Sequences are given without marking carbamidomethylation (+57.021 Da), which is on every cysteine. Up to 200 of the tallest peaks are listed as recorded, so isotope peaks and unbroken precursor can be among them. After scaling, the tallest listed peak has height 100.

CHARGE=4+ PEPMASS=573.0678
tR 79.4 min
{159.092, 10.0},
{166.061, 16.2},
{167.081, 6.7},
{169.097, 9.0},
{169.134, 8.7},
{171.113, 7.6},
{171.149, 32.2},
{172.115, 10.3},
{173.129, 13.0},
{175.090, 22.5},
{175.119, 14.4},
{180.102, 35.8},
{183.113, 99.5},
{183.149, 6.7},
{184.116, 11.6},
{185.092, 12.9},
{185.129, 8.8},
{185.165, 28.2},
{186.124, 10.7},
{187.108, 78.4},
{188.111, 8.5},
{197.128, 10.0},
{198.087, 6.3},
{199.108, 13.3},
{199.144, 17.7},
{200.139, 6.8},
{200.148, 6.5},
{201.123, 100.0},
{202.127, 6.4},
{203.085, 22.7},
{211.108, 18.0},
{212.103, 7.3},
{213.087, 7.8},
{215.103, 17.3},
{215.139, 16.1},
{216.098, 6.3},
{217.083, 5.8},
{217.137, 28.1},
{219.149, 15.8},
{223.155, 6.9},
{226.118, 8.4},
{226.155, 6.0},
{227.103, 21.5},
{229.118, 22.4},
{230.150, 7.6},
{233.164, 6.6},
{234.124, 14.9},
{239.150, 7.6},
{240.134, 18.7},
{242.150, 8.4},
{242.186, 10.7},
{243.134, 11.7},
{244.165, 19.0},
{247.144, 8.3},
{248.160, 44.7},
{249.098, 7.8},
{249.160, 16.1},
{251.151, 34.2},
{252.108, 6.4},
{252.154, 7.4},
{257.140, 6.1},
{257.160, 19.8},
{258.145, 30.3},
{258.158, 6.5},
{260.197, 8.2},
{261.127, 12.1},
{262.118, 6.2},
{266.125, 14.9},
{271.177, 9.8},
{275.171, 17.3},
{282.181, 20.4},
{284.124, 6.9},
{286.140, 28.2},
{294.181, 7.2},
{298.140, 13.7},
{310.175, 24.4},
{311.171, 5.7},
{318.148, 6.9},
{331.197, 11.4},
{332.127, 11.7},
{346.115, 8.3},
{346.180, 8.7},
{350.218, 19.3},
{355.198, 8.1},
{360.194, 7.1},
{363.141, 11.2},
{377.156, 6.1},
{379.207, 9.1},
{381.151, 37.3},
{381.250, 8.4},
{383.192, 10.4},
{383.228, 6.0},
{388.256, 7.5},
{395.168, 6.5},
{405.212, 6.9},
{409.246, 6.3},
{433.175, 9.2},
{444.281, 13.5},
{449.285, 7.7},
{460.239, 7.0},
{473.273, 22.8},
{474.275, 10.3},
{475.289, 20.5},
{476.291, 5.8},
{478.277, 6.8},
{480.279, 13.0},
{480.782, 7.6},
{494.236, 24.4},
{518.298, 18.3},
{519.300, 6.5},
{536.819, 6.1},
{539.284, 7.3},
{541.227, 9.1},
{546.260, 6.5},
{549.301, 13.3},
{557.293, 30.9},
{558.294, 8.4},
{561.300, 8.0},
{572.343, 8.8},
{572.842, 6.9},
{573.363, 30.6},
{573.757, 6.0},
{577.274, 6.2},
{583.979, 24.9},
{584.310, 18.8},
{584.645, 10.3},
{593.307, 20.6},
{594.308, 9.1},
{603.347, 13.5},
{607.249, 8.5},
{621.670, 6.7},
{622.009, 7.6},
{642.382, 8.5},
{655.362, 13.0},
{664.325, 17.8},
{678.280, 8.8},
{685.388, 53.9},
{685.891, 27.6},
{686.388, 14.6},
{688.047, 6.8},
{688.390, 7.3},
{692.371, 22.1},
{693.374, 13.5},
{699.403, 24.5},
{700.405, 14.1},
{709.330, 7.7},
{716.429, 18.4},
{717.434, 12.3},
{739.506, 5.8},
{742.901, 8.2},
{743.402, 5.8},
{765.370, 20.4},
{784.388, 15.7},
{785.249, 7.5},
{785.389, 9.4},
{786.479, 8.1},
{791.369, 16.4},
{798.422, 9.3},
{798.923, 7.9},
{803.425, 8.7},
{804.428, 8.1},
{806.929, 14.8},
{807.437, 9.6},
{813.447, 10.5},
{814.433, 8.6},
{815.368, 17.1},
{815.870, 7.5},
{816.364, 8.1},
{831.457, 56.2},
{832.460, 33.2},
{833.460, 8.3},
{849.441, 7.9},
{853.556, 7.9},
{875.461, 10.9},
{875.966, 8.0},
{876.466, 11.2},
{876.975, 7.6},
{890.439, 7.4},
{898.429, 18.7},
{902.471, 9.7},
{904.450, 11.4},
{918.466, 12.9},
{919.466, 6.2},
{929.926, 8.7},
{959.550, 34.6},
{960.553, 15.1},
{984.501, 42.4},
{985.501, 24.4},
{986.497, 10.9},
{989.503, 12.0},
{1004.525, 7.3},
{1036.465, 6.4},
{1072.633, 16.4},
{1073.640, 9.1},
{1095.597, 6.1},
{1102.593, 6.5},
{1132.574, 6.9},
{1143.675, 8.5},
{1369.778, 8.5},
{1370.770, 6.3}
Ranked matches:
1. EVVVIHQDPEALKDIQSLQK [99%]
PTMs: none
Formula: C101H169N27O33
Monoisotopic mass: 2288.2376 Da
Matched intensity: 35%
Bonds covered: 15 of 19
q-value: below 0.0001
Source protein: Isoleucine--tRNA ligase, cytoplasmic (iars1, A0A8C4EMX1)
Measured neutral mass: 2288.242 Da
Residues whose order the peaks leave open: E1-V2, P9-E10, Q19-K20
Peak annotations: 275.171 (y2), 388.256 (y3), 475.289 (y4), 603.347 (y5), 716.429 (y6), 831.457 (y7), 959.550 (y8), 480.279 (y8++), 1072.633 (y9), 536.819 (y9++), 1143.675 (y10), 1369.778 (y12), 685.388 (y12++), 742.901 (y13++), 806.929 (y14++), 875.461 (y15++), 583.979 (y15+++), 621.670 (y16+++), 229.118 (b2), 257.160 (y2-H2O), 258.145 (y2-NH3), 699.403 (y6-NH3), 813.447 (y7-H2O), 814.433 (y7-NH3), 798.422 (y14-NH3++), 211.108 (b2-H2O), 310.175 (b3-H2O), 409.246 (b4-H2O), 902.471 (b8-H2O), 201.123 (a2), 298.140 (internal PEA), 350.218 (internal VIH), 379.207 (internal IHQ), 381.151 (internal HQD), 449.285 (internal VVIH), 478.277 (internal VIHQ), 494.236 (internal IHQD), 202.127 (a2 isotope), 476.291 (y4 isotope), 480.782 (y8++ isotope), 584.310 (y15+++ isotope), 584.645 (y15+++ 2nd isotope), 622.009 (y16+++ isotope), 685.891 (y12++ isotope), 686.388 (y12++ 2nd isotope), 700.405 (y6-NH3 isotope), 717.434 (y6 isotope), 743.402 (y13++ isotope), 798.923 (y14-NH3++ isotope), 807.437 (y14++ isotope), 832.460 (y7 isotope), 833.460 (y7 2nd isotope), 875.966 (y15++ isotope), 876.466 (y15++ 2nd isotope), 876.975 (y15++ 3rd isotope), 960.553 (y8 isotope), 1073.640 (y9 isotope), 1370.770 (y12 isotope)

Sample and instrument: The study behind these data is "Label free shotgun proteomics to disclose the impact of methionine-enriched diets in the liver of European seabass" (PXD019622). Organism(s): Dicentrarchus labrax. European seabass juveniles were fed plant-based diets with four dietary methionine levels (0.77%, 1%, 1.36% and 1.66% w/w; 1% is the reference diet) for 85 days in triplicate tanks. Liver proteomes of three fish per tank (nine per diet) were compared by label-free shotgun proteomics to assess the hepatic response to methionine supplementation. Conditions of this sample: material: liver; time: 85 days of feeding. Proteins were cut into peptides with trypsin. Instrument for these spectra: Q Exactive.